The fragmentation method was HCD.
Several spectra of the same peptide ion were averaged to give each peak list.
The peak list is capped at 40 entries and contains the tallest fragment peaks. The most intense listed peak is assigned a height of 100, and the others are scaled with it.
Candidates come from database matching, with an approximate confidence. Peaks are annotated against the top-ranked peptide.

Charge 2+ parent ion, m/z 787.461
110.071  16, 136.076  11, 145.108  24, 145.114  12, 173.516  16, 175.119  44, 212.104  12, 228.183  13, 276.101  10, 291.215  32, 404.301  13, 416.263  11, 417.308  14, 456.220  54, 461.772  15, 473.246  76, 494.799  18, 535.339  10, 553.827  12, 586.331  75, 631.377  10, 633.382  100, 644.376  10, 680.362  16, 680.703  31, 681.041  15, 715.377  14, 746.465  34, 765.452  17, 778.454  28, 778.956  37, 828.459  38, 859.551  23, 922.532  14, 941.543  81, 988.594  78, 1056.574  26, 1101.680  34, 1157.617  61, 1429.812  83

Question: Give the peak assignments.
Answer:
- 175.119: y1 +R
- 473.246: y4 +PNS
- 586.331: y5 +I
- 715.377: y6 +E
- 828.459: y7 +L
- 941.543: y8 +I
- 1056.574: y9 +D
- 1157.617: y10 +T
- 417.308: b1 +(itraq4)-K(itraq4)
- 633.382: b3 +TD
- 746.465: b4 +I
- 859.551: b5 +L
- 988.594: b6 +E
- 494.799: b6^2+
- 1101.680: b7 +I
- 456.220: y4-17
- 778.454: prec-18^2+
- 778.956: prec-17^2+
- 212.104: int. PN
- 145.108: whole tag

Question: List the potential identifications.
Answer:
1. (itraq4)-K(itraq4)TDILEIPNSR, 0.99

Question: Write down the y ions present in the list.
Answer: y1, y4, y5, y6, y7, y8, y9 and y10.